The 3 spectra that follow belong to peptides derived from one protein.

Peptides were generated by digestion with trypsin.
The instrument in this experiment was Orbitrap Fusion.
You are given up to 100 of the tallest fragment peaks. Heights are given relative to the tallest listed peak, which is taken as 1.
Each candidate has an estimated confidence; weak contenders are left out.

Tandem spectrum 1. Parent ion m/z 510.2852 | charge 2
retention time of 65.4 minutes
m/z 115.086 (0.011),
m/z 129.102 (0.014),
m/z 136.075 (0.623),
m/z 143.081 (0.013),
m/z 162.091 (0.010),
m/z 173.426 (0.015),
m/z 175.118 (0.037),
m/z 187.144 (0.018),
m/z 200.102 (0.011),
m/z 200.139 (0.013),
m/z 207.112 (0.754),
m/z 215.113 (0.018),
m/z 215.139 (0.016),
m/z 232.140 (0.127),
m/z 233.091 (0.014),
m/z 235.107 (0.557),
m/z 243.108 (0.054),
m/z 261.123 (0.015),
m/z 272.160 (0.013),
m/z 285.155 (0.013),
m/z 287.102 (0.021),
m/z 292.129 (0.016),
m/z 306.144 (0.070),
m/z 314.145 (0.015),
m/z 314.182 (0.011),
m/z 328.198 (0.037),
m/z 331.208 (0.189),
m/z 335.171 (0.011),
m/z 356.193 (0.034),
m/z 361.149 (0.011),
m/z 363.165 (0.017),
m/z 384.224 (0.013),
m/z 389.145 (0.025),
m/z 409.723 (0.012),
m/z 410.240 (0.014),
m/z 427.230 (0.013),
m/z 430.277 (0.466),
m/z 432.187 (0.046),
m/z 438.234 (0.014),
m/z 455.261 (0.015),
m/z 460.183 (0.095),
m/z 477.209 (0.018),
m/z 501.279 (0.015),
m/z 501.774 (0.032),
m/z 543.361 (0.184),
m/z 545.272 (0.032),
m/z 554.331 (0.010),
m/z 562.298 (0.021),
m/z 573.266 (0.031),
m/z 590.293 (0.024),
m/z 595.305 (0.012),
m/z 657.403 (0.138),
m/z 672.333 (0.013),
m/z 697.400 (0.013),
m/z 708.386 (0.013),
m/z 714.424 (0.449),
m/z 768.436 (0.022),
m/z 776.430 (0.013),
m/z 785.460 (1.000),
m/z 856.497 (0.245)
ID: YAAGNIVVGR
How sure: firm
What each peak is: 175.118 y1; 232.140 y2; 331.208 y3; 430.277 y4; 543.361 y5; 657.403 y6; 714.424 y7; 785.460 y8; 856.497 y9; 235.107 b2; 306.144 b3; 363.165 b4; 477.209 b5; 590.293 b6; 215.113 y2-NH3; 314.182 y3-NH3; 697.400 y7-NH3; 768.436 y8-NH3; 460.183 b5-NH3; 573.266 b6-NH3; 672.333 b7-NH3; 207.112 a2; 335.171 a4; 562.298 a6; 501.279 parent-H2O²⁺; 501.774 parent-NH3²⁺; 115.086 internal AA-CO; 143.081 internal AA; 200.102 internal AAG; 243.108 internal AGN; 285.155 internal GNI; 314.145 internal AAGN; 356.193 internal AGNI; 384.224 internal GNIV; 136.075 immonium Y

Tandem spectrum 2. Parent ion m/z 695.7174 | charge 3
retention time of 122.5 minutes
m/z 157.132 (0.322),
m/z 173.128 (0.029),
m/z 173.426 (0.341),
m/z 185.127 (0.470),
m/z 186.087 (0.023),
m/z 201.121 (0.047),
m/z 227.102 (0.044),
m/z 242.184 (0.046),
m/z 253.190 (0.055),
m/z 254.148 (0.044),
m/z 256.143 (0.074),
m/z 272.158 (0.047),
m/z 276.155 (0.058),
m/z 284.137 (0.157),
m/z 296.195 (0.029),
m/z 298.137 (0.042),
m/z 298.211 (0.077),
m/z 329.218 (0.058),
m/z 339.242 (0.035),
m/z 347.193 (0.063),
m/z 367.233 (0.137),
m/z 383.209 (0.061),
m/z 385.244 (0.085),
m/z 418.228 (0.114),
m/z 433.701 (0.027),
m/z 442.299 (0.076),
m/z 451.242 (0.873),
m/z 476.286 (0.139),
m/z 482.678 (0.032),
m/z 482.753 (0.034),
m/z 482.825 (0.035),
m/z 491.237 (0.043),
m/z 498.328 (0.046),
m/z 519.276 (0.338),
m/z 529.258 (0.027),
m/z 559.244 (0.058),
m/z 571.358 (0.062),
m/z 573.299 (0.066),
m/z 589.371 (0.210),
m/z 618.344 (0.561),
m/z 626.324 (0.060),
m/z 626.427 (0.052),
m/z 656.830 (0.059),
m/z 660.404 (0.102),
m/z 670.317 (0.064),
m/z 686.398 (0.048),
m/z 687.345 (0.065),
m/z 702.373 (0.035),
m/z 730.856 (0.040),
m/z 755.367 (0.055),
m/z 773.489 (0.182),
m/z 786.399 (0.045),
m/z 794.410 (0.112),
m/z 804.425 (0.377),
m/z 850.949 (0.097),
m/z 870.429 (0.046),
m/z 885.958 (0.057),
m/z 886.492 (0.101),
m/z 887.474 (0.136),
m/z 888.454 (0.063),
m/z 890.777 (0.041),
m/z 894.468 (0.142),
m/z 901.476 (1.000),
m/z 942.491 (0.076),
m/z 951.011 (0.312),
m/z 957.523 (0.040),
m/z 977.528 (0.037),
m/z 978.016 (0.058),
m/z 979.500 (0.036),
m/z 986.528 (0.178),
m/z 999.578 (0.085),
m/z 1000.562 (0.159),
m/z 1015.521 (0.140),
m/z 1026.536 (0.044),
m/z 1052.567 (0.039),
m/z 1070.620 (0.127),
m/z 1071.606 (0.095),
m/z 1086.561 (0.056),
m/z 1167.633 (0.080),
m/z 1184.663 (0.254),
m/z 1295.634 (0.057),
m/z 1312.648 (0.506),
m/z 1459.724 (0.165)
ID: IALSLKFPEANPWVTAAEK
How sure: firm
What each peak is: 276.155 y2; 347.193 y3; 418.228 y4; 519.276 y5; 618.344 y6; 804.425 y7; 901.476 y8; 451.242 y8²⁺; 1015.521 y9; 1086.561 y10; 1312.648 y12; 656.830 y12²⁺; 1459.724 y13; 794.410 y14²⁺; 850.949 y15²⁺; 894.468 y16²⁺; 951.011 y17²⁺; 986.528 y18²⁺; 185.127 b2; 298.211 b3; 385.244 b4; 498.328 b5; 626.427 b6; 773.489 b7; 999.578 b9; 1070.620 b10; 1184.663 b11; 1295.634 y12-NH3; 885.958 y16-NH3²⁺; 942.491 y17-NH3²⁺; 977.528 y18-H2O²⁺; 978.016 y18-NH3²⁺; 367.233 b4-H2O; 1167.633 b11-NH3; 157.132 a2; 173.128 internal LS-CO; 186.087 internal AN; 201.121 internal LS; 227.102 internal PE; 242.184 internal LK; 254.148 internal ALS-H2O; 256.143 internal PW-CO; 272.158 internal ALS; 284.137 internal PW; 298.137 internal PEA; 329.218 internal SLK; 383.209 internal PWV; 442.299 internal LSLK; 476.286 internal SLKF; 626.324 internal PWVTAA

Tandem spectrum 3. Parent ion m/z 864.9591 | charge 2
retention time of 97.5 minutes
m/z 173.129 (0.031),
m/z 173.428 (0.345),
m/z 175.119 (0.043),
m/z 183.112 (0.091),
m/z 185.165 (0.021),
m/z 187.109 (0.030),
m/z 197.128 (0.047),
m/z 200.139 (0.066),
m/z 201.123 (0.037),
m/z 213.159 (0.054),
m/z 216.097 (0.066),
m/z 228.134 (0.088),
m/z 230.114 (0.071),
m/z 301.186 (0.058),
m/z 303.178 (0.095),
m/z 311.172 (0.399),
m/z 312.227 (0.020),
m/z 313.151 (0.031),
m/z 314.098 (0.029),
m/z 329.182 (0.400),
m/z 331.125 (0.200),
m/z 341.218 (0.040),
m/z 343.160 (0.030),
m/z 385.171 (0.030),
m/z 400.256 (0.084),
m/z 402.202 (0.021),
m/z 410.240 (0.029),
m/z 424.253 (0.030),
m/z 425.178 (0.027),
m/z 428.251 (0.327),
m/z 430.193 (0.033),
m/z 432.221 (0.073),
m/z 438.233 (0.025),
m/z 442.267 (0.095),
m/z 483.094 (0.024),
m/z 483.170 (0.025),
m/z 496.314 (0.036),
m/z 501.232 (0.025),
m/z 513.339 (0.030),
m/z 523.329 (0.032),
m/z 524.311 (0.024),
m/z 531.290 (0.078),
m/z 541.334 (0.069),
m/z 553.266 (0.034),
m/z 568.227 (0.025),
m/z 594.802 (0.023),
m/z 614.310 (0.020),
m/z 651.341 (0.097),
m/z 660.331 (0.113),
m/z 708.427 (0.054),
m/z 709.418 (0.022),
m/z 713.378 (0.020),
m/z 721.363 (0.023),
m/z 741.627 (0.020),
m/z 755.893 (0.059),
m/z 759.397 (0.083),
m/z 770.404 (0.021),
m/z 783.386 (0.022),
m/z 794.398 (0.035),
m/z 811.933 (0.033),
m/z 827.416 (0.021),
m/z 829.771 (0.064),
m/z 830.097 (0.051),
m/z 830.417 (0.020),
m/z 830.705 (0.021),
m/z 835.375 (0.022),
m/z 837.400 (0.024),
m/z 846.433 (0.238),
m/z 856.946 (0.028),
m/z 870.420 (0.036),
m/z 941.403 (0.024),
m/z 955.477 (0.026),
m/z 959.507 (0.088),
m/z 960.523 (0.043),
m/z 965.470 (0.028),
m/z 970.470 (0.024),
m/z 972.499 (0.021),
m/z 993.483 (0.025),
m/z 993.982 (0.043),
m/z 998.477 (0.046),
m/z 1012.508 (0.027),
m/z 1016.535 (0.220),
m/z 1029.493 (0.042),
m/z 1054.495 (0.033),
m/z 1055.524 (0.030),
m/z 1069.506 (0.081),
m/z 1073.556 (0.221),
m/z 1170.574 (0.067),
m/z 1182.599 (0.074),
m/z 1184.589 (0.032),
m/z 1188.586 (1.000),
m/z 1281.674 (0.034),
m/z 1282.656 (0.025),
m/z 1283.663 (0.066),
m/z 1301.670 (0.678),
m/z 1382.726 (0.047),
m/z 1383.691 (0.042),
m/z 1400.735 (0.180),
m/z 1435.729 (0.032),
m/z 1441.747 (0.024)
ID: VTQVLDGGLSVEVEGAR
How sure: firm
What each peak is: 175.119 y1; 303.178 y3; 432.221 y4; 531.290 y5; 660.331 y6; 759.397 y7; 846.433 y8; 959.507 y9; 1016.535 y10; 1073.556 y11; 1188.586 y12; 594.802 y12²⁺; 1301.670 y13; 651.341 y13²⁺; 1400.735 y14; 201.123 b2; 329.182 b3; 428.251 b4; 541.334 b5; 713.378 b7; 770.404 b8; 1170.574 y12-H2O; 1283.663 y13-H2O; 1382.726 y14-H2O; 755.893 y15-H2O²⁺; 183.112 b2-H2O; 311.172 b3-H2O; 410.240 b4-H2O; 523.329 b5-H2O; 524.311 b5-NH3; 173.129 a2; 301.186 a3; 400.256 a4; 513.339 a5; 185.165 internal VL-CO; 187.109 internal SV; 200.139 internal QV-CO; 213.159 internal VL; 228.134 internal QV; 230.114 internal TQ; 341.218 internal QVL; 343.160 internal LDGG; 442.267 internal TQVL

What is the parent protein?
4-hydroxy-3-methylbut-2-enyl diphosphate reductase (ispH, C0D1C6, [Clostridium] asparagiforme).

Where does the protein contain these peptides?
VTQVLDGGLSVEVEGAR (405-421), IALSLKFPEANPWVTAAEK (546-564), YAAGNIVVGR (565-574).

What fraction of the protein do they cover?
They account for 46 of the protein's 660 residues (7%).